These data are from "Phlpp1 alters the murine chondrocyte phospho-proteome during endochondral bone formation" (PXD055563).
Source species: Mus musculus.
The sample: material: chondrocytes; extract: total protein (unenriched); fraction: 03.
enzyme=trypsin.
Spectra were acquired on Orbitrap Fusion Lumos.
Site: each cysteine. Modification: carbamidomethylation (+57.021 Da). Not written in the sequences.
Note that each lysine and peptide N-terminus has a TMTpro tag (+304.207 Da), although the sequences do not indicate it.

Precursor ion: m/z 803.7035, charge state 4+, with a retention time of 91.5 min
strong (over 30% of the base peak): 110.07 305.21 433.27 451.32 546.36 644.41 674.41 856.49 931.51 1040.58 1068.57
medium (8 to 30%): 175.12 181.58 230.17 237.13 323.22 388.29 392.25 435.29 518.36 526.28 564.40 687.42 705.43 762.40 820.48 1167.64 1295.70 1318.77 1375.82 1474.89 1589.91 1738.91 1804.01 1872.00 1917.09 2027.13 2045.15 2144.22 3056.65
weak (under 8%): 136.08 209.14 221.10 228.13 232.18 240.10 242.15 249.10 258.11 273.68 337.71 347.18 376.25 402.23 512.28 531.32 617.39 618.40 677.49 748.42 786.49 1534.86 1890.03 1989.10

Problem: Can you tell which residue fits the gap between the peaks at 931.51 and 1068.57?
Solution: The gap amounts to 137.06; the matching residue is histidine (H) at residue mass 137.06.

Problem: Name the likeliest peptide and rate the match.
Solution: QIQEQHVQIDVDVSKPDLTAALR [secure]

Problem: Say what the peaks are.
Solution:
b5	931.51
y6	644.41
b6	1068.57
Imm-H	110.07
y8	856.49
b1	433.27
b2	546.36
a6	1040.58
b3	674.41
tag ion	305.21
y14	1804.01
b8	1295.70
y16	2045.15
y11	1474.89
y1	175.12
y12	1589.91
y16-H2O	2027.13
y17	2144.22
y10	1375.82
b7	1167.64
internal HV	237.13
y15	1917.09
b10++	762.40
a2	518.36
b6-NH3++	526.28
internal HV-CO	209.14
internal VQ	228.13
internal IQ	242.15
internal SKP	617.39
y5	531.32
internal QE-H2O	240.10
internal QE	258.11

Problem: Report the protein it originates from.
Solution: Vimentin (Vim, P20152), residues 248 to 270.

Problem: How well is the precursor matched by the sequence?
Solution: The m/z calculates to 803.7037, so the error is -0.3 ppm.